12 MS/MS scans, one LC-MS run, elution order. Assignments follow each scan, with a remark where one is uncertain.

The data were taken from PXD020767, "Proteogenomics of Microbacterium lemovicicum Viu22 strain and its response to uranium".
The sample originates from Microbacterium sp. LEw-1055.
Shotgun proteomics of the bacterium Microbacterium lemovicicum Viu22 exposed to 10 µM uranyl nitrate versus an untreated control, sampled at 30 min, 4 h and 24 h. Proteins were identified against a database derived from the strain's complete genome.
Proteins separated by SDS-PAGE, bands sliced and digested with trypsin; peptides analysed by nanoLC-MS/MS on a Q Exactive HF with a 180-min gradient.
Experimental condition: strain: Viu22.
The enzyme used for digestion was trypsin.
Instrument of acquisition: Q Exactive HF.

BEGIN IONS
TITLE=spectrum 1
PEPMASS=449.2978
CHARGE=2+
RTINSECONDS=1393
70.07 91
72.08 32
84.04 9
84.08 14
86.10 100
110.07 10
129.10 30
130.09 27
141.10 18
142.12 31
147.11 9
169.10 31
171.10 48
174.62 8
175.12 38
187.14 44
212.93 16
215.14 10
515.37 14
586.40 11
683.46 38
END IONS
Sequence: ITPAVLKR (confidence 0.75) / TIPALVKR (confidence 0.05)
More than one peptide fits the precursor and some of the fragments.
Annotated peaks, assuming the first: 70.07 (immonium P); 72.08 (immonium V); 84.08 (immonium K-NH3); 86.10 (immonium L/I); 141.10 (int PA-CO); 169.10 (int PA); 175.12 (y1); 187.14 (a2); 215.14 (b2); 515.37 (y4); 586.40 (y5); 683.46 (y6)

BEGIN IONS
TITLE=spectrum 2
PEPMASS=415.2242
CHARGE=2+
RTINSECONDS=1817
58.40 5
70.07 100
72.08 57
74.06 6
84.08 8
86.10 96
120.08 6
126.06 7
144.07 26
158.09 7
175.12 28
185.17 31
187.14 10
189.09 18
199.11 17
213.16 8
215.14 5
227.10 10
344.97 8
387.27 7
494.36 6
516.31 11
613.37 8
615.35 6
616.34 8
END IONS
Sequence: DTPEIVR (confidence 0.80)
Annotated peaks: 70.07 (immonium P); 72.08 (immonium V); 74.06 (immonium T); 86.10 (immonium L/I); 158.09 (y1-NH3); 175.12 (y1); 185.17 (int IV-CO); 189.09 (a2); 199.11 (int TP); 213.16 (int IV); 227.10 (int PE); 387.27 (y3); 516.31 (y4); 613.37 (y5)

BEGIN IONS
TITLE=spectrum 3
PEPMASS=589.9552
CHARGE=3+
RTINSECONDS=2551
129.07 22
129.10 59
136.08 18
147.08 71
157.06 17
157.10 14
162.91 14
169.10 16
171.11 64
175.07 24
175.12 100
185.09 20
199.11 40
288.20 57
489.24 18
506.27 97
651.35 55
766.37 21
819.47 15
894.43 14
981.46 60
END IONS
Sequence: SSDTETRGDVTLPAYR (confidence 0.75)
Annotated peaks: 136.08 (immonium Y); 147.08 (a2); 157.06 (b2-H2O); 169.10 (int PA); 175.07 (b2); 175.12 (y1); 489.24 (y4-NH3); 506.27 (y4); 819.47 (y7)

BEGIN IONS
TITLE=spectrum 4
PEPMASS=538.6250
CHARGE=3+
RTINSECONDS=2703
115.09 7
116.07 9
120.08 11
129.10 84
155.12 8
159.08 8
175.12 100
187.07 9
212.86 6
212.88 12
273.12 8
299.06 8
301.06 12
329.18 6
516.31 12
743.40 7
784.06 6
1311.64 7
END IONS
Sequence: KADAEREAQVLLDR (confidence 0.60)
Annotated peaks: 175.12 (y1); 273.12 (y2-NH3); 516.31 (y4); 743.40 (y13²⁺)

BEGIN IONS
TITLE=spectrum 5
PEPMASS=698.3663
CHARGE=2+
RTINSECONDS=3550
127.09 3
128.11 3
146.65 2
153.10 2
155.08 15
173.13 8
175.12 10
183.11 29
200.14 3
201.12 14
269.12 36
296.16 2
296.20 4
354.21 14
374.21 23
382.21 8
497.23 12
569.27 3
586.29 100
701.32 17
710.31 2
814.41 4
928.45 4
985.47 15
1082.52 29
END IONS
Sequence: no peptide assigned

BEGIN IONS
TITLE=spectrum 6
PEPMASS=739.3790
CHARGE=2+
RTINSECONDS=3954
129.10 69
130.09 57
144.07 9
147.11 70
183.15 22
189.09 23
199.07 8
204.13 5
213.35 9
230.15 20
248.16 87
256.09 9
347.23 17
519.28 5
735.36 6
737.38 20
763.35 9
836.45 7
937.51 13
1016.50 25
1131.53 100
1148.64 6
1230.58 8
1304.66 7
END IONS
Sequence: no reliable match

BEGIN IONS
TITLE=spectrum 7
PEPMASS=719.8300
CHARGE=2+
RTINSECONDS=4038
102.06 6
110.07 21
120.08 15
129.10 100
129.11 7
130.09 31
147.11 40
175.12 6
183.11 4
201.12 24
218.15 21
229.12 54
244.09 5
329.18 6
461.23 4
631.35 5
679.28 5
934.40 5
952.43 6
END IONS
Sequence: none found

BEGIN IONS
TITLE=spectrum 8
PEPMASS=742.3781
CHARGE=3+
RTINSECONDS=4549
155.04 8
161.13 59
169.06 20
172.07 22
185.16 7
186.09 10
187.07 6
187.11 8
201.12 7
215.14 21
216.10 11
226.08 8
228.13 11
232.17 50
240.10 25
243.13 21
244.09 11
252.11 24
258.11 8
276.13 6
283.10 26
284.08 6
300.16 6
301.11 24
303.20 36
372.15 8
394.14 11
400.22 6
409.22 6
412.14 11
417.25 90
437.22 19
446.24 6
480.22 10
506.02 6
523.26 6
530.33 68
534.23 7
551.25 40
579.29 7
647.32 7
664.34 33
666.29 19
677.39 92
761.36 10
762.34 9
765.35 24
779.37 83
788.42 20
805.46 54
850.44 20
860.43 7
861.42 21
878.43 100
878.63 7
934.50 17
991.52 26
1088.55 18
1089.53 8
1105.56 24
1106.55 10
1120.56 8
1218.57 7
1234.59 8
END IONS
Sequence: no confident match

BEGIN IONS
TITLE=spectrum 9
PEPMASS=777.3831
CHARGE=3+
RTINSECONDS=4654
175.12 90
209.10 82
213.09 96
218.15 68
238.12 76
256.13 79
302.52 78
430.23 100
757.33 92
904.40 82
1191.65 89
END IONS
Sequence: HAEQAYGFAEVGQTIINAPDAK (confidence 0.60)
Annotated peaks: 209.10 (b2); 213.09 (int PD); 218.15 (y2); 430.23 (y4); 757.33 (b7); 904.40 (b8)

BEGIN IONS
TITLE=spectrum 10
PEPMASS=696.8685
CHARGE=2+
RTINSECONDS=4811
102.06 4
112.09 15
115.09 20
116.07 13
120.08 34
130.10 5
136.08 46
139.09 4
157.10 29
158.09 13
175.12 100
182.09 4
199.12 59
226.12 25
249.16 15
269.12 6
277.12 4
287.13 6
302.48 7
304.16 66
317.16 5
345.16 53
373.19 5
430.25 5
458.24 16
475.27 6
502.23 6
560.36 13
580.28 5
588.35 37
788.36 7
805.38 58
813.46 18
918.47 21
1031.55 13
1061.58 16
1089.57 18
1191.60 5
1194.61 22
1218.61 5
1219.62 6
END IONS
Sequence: unassigned

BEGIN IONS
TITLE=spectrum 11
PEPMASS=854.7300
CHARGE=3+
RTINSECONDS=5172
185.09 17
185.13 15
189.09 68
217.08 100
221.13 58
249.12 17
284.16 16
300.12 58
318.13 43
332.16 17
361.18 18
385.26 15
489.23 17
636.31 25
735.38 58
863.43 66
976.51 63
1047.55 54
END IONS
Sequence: unassigned

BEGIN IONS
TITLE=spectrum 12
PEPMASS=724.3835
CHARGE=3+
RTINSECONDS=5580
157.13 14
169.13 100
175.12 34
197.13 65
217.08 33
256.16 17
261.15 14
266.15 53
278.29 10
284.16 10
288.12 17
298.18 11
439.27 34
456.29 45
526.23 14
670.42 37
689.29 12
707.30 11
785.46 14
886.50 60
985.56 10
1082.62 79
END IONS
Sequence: TDAAGGAYPVSVPVTDTIPALR (confidence 0.90)
Modifications: none
Monoisotopic mass: 2170.1270 Da
Intensity explained: 92%
Cleavages seen: 10 of 21
Annotated peaks: 169.13 (int PV-CO); 175.12 (y1); 197.13 (int PV); 217.08 (b2); 266.15 (int PVS-H2O); 284.16 (int PVS); 288.12 (b3); 298.18 (int PVT); 439.27 (y4-NH3); 456.29 (y4); 526.23 (b7-H2O); 670.42 (y6); 689.29 (b8-H2O); 707.30 (b8); 785.46 (y7); 886.50 (y8); 985.56 (y9); 1082.62 (y10)